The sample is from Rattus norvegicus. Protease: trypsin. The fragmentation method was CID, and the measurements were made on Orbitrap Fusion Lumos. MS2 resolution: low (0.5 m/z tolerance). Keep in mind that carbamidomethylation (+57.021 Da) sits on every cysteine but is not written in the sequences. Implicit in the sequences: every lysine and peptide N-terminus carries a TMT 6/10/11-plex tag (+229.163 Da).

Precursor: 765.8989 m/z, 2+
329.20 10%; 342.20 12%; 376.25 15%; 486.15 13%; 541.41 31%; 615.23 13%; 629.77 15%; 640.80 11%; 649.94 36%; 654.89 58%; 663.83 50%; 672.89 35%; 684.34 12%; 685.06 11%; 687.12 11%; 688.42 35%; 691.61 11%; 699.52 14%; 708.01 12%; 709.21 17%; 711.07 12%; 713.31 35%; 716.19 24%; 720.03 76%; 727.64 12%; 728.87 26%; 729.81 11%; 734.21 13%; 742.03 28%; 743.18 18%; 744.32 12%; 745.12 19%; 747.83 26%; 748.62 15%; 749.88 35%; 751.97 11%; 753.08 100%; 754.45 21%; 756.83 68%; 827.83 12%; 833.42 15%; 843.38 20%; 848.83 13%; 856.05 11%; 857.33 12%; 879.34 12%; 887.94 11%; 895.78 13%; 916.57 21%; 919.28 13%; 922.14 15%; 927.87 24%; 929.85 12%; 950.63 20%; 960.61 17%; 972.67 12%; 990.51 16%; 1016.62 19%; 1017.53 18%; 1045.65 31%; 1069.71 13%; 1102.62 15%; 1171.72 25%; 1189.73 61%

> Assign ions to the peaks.
342.20	y2 +HW
486.15	y4 +GS
615.23	y5 +E
843.38	y7 +PM
990.51	y8 +F
329.20	b1 +V
541.41	b3 +LV
688.42	b4 +F
916.57	b6 +PM
1045.65	b7 +E
1102.62	b8 +G
1189.73	b9 +S
663.83	b10^2 +H
1171.72	b9-18
756.83	parent-18^2

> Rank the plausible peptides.
1. VLVFPMEGSHW	firm, 99%

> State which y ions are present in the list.
y2, y4, y5, y7 and y8.